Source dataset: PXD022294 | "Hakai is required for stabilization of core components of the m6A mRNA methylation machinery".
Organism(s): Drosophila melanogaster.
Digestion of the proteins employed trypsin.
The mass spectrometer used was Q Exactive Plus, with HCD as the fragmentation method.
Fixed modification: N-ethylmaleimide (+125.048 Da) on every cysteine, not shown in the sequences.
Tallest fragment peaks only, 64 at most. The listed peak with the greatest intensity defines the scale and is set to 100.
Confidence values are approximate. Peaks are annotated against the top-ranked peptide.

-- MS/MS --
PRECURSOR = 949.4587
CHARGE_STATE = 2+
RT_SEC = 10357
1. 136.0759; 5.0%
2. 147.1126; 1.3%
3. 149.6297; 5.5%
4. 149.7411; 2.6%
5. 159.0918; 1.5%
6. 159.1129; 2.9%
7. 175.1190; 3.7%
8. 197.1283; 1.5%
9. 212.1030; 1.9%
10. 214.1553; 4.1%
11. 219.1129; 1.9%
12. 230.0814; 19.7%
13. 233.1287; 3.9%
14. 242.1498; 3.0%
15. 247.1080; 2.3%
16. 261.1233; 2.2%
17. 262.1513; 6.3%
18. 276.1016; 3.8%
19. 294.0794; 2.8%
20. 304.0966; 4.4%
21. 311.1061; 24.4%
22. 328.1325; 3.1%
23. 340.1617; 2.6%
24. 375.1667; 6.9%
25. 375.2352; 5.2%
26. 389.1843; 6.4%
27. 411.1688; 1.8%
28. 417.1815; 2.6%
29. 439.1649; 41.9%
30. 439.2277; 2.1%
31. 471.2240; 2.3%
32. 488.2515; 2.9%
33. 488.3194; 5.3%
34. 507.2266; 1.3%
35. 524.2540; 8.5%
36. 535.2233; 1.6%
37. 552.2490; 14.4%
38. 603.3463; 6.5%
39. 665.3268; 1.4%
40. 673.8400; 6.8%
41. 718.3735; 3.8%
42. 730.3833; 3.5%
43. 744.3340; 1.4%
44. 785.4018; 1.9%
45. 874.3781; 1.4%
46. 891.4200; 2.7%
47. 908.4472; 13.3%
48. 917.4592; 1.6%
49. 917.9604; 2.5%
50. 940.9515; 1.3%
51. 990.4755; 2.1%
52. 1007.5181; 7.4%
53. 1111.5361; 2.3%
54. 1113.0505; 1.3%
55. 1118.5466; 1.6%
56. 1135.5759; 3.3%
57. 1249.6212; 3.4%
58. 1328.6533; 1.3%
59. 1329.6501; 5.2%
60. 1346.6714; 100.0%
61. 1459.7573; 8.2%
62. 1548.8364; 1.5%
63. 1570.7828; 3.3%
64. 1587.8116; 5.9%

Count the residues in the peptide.
The peptide has 15 residues.

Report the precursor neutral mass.
It comes to 1896.903 Da, via (m/z − 1.00728) × 2.

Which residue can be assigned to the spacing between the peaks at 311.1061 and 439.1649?
With a residue mass of 128.0586, glutamine (Q) matches the gap of 128.0588.

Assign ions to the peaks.
y1 (175.1190), y2 (262.1513), y3 (375.2352), y4 (488.3194), y5 (603.3463), y6 (718.3735), y7 (908.4472), y8 (1007.5181), y9 (1135.5759), y10 (1249.6212), y11 (1346.6714), y11(2+) (673.8400), y12 (1459.7573), y12(2+) (730.3833), y13 (1587.8116), b2 (311.1061), b3 (439.1649), b4 (552.2490), b8 (990.4755), y9-NH3 (1118.5466), y11-H2O (1328.6533), y11-NH3 (1329.6501), y11-NH3(2+) (665.3268), y13-NH3 (1570.7828), y13-H2O(2+) (785.4018), b2-CH4SO (247.1080), b3-CH4SO (375.1667), b4-CH4SO (488.2515), b4-NH3 (535.2233), b7-NH3 (874.3781), a3 (411.1688), a4 (524.2540), parent-CH4SO(2+) (917.4592), parent-NH3(2+) (940.9515), internal PN (212.1030), internal QL-CO (214.1553), internal QL (242.1498), internal M[Oxidation]Q (276.1016), internal PNQ (340.1617), internal M[Oxidation]QL (389.1843), internal PNQV (439.2277), internal PNQVW[Trp->Kynurenin]D (744.3340), imm Y (136.0759), imm W (159.0918), parent-CH4SO(2+) iso1 (917.9604)

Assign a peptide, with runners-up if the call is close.
1. YM[Oxidation]QLPNQVW[Trp->Kynurenin]DDIISR (good)

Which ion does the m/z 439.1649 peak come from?
The ion at m/z 439.1649 is b3, corresponding to the first 3 residues (YMQ), charge 1+.

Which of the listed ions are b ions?
b2, b3, b4 and b8.

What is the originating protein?
Exportin-1 (emb, Q9TVM2), residues 649 to 663.

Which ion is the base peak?
The peak at m/z 1346.6714 is the ion y11, which here means the last 11 residues (PNQVWDDIISR), charge 1+.